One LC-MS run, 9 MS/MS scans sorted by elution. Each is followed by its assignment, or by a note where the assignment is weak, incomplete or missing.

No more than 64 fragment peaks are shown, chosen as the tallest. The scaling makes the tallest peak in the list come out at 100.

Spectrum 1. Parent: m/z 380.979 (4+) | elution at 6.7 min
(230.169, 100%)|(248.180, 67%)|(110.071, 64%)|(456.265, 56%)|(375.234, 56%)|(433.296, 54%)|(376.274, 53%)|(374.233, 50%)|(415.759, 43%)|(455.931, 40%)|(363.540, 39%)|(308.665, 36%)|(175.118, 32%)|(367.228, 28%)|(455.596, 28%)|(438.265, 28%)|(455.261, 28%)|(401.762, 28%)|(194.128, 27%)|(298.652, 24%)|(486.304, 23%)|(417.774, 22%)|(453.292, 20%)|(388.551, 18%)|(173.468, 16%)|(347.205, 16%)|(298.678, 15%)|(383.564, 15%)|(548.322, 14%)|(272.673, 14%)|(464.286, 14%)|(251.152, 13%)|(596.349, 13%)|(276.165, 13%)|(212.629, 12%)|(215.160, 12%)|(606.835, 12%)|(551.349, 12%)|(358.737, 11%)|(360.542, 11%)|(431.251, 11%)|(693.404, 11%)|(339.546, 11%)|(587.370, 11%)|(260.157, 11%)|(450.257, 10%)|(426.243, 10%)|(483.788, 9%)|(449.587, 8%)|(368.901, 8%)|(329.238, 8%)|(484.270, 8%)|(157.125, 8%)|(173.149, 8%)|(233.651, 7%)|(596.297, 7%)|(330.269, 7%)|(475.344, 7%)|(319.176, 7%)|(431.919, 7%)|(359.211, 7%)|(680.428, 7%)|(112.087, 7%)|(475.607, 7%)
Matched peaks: 376.274 = y1 +K(tmt); 433.296 = y2 +G; 548.322 = y3 +D; 453.292 = y4 2+ +K(tmt); 251.152 = b2 2+ +(tmt)-RD; 308.665 = b3 2+ +D; 363.540 = b5 3+ +K(tmt)D; 484.270 = b2-NH3; 112.087 = imm(R-NH3); 230.169 = whole tag
Best match: (tmt)-RDDK(tmt)DGK(tmt)
Probability: 0.85
Molecular formula: C56[13C]12H116N15[15N]3O20
Bonds covered: 5 of 6
From protein: Endonuclease (CTHT_0069470, G0SHB9)

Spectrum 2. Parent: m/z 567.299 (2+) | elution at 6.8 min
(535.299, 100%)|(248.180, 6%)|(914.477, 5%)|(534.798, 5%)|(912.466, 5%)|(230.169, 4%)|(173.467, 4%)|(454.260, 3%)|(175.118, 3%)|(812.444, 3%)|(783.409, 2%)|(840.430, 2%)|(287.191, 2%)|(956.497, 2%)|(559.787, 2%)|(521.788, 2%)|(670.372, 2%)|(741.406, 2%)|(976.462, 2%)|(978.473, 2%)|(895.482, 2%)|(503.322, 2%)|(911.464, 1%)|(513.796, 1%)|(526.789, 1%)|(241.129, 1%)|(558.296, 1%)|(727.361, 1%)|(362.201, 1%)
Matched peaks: 175.118 = y1 +R; 287.191 = b1 +(tmt)-G; 670.372 = b6; 741.406 = b7 +A; 812.444 = b8 +A; 783.409 = y9-CH4SO; 895.482 = b9-CH4SO; 535.299 = precursor-CH4SO 2+; 558.296 = precursor-H2O 2+; 230.169 = whole tag
Best match: (tmt)-GPAGASAAM(ox)R
Probability: 0.85
Molecular formula: C43[13C]4H81N14[15N]O15S
Bonds covered: 5 of 9
From protein: Uncharacterized protein (CTHT_0052600, G0SDQ3)

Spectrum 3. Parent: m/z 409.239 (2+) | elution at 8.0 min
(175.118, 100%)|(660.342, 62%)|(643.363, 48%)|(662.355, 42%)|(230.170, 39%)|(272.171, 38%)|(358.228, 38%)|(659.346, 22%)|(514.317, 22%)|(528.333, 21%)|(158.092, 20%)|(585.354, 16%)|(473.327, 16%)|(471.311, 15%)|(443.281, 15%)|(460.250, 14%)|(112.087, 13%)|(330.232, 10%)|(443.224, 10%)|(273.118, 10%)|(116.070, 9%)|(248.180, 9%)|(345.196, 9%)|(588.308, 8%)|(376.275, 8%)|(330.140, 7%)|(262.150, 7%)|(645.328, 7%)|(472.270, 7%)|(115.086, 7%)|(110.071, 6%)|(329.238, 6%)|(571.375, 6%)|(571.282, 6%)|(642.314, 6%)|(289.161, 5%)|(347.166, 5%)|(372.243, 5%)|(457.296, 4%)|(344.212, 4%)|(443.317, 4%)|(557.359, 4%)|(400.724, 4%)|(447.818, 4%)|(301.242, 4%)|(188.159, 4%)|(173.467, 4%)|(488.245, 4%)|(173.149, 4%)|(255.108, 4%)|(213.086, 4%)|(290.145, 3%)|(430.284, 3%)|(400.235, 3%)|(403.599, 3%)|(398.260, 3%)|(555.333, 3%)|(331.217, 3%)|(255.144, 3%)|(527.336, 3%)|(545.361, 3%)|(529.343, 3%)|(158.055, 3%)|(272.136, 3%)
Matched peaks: nothing assigned
Best match: unknown

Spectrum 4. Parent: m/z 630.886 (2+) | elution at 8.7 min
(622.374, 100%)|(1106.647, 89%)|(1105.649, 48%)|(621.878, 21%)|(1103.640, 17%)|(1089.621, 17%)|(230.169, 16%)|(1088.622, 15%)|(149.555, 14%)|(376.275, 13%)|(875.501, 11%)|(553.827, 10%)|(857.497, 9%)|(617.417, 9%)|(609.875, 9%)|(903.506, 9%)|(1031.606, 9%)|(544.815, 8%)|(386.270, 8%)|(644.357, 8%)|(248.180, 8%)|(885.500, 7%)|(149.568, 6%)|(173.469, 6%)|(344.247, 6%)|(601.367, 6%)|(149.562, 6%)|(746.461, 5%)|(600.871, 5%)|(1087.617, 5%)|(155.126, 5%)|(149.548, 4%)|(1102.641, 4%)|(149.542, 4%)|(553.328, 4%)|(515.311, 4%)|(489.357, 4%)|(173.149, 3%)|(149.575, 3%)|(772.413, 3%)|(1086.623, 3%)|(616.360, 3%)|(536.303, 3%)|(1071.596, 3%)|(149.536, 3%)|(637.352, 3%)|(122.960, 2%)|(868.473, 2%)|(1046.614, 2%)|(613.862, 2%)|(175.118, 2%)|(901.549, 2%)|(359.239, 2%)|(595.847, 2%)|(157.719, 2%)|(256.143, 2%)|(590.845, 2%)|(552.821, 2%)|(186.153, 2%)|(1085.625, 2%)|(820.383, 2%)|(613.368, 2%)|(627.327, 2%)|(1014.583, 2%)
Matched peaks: nothing assigned
Best match: none found

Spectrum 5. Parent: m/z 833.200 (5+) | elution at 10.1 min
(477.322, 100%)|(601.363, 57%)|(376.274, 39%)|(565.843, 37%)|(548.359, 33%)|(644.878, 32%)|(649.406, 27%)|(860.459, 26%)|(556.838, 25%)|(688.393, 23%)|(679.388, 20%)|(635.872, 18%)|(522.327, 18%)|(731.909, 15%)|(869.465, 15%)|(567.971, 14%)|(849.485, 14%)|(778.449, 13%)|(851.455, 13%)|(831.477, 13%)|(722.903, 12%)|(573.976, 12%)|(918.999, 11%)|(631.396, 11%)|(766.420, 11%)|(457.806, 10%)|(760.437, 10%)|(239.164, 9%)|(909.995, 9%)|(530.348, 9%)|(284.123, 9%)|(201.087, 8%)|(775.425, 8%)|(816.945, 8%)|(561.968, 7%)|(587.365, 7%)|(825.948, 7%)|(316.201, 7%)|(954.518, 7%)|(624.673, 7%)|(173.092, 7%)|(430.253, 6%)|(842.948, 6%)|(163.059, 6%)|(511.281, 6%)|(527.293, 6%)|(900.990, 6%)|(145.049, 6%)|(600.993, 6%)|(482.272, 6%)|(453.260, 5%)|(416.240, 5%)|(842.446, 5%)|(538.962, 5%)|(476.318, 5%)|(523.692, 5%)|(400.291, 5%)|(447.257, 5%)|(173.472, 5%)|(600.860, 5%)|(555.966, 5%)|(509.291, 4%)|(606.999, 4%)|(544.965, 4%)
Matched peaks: nothing assigned
Best match: unknown

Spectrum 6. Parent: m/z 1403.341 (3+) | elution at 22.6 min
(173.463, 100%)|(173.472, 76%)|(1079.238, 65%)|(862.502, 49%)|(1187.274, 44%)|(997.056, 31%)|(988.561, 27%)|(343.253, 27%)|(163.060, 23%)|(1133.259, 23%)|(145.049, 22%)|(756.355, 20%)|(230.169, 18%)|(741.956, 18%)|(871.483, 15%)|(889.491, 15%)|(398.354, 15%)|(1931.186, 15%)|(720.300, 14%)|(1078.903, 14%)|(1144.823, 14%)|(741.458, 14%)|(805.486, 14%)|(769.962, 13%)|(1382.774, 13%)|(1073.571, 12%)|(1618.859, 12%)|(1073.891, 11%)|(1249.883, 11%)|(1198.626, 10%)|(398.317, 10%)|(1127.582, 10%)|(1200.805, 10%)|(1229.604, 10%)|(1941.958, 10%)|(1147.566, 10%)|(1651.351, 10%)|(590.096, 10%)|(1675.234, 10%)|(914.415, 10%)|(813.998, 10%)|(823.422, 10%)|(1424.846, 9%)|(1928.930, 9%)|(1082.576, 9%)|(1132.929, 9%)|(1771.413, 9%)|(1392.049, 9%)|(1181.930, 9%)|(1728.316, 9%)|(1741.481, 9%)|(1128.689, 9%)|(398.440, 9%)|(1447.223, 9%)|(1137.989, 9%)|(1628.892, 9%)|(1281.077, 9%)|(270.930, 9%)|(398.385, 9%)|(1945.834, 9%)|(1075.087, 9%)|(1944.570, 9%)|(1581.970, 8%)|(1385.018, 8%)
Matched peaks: nothing assigned
Best match: unidentified

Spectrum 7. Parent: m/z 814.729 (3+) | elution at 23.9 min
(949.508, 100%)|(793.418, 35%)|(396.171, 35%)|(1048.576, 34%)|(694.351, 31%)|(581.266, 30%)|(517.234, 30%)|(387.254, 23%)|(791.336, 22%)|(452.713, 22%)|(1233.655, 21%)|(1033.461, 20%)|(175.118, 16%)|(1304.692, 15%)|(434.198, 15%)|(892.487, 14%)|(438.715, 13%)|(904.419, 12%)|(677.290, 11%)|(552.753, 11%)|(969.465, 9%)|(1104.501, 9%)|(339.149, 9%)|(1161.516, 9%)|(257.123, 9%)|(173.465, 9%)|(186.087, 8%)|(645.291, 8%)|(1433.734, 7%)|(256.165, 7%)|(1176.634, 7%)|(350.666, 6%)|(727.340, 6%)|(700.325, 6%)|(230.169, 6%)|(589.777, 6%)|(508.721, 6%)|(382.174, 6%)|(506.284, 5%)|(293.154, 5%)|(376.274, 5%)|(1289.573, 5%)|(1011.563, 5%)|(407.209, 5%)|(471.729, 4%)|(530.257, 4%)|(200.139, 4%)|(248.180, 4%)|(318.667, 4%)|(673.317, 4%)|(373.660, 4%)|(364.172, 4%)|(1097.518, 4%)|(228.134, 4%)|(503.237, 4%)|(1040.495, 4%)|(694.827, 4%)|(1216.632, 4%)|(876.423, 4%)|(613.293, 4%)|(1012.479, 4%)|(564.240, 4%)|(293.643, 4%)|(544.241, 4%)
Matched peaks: nothing assigned
Best match: not identified

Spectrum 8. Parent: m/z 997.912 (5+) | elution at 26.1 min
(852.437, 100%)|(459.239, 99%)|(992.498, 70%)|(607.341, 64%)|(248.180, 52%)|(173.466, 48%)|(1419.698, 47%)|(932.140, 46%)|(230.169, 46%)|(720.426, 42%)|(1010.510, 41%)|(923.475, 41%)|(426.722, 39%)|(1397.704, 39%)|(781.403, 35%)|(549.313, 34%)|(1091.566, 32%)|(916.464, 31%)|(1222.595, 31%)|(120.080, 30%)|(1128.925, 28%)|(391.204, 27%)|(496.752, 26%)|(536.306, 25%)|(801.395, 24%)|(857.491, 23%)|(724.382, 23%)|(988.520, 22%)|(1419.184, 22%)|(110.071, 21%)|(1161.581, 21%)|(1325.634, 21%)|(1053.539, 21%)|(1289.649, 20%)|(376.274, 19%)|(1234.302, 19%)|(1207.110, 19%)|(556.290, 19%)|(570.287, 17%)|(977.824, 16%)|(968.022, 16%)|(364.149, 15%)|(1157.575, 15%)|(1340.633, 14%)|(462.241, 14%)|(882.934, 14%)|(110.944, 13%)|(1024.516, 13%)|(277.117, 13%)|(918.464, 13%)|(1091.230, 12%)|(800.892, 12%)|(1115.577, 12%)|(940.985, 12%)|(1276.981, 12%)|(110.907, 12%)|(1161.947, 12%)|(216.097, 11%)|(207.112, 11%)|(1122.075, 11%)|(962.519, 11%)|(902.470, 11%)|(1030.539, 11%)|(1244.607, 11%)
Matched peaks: nothing assigned
Best match: no confident match

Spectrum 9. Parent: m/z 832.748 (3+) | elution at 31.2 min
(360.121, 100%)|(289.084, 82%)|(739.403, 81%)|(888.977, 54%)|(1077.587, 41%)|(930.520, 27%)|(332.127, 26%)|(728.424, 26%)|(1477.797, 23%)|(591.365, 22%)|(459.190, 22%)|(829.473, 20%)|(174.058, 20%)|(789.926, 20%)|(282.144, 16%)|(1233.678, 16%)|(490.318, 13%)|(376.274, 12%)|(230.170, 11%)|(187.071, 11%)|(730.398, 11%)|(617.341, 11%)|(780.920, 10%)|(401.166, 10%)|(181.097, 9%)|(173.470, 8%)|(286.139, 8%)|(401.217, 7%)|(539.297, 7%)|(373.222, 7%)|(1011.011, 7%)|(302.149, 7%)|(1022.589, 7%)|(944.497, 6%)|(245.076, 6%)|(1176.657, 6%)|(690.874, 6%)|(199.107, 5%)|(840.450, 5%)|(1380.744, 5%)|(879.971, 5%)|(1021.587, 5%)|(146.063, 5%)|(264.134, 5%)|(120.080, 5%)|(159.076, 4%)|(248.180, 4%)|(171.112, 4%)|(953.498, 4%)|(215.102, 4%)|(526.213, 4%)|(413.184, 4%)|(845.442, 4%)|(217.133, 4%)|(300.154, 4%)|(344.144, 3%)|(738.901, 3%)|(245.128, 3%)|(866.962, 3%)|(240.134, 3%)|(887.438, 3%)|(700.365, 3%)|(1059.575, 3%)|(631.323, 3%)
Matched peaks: nothing assigned
Best match: no peptide assigned

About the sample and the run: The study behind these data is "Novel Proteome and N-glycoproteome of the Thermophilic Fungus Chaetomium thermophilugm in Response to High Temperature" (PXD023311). The sample was taken from Thermochaetoides thermophila. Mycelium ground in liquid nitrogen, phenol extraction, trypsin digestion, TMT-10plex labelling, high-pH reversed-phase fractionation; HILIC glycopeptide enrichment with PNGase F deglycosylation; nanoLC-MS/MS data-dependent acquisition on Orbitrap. Recorded for this sample: strain: CGMCC 3.17990; material: mycelium; medium: CCM medium; time: 3 days growth; temperature: 30, 50 and 55 °C mixed in one TMT set; fraction: 12. Proteins were digested with trypsin. Instrument: Q Exactive Plus (fragmentation by HCD).